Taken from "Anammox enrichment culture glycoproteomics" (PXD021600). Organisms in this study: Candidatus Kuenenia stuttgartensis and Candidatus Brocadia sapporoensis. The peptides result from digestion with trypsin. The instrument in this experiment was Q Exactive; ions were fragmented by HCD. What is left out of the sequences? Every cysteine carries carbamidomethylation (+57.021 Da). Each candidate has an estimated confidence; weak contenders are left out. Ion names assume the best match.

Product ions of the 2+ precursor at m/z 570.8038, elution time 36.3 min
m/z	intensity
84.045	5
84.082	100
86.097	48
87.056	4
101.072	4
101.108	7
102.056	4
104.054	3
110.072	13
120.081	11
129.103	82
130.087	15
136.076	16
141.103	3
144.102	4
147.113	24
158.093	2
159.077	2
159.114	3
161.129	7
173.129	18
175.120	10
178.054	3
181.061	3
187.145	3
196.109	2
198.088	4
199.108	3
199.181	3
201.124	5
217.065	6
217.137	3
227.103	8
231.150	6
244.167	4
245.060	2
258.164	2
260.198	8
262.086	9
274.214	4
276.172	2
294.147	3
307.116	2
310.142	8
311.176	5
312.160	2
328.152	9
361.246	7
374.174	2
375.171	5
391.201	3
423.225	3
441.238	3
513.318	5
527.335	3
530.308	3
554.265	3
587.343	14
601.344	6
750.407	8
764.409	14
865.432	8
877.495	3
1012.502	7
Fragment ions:
* 147.113 = y(1)+ +K
* 260.198 = y(2)+ +I
* 361.246 = y(3)+ +T
* 587.343 = y(5)+ +PE
* 750.407 = y(6)+ +Y
* 865.432 = y(7)+ +D
* 1012.502 = y(8)+ +F
* 276.172 = b(2)+ +KF
* 391.201 = b(3)+ +D
* 554.265 = b(4)+ +Y
* 129.103 = y(1)-H2O+
* 130.087 = y(1)-NH3+
* 258.164 = b(2)-H2O+
* 374.174 = b(3)-NH3+
* 101.108 = a(1)+
* 310.142 = PET-H2O internal
* 328.152 = PET internal
* 441.238 = PETI internal
* 84.045 = imm E-H2O
* 84.082 = imm K-NH3
* 86.097 = imm L/I
* 102.056 = imm E
* 120.081 = imm F
* 136.076 = imm Y
ID: KFDYPETIK, 0.99
Calculated mass: 1139.5863 Da | Precursor error: +5.9 ppm | Matched intensity: 67% | Source protein: Type-1 blue copper-containing cupredoxin (KsCSTR_49510, Q1PVE2) | Species: Kuenenia stuttgartiensis | Observed mass: 1139.593 Da
Probably co-isolated: M(+15.99)NIYAGNLAR (2+), giving y(1)+ 175.120, b(2)+ 262.086, b(3)+ 375.171, y(5)+ 530.308, y(6)+ 601.344, y(7)+ 764.409, y(8)+ 877.495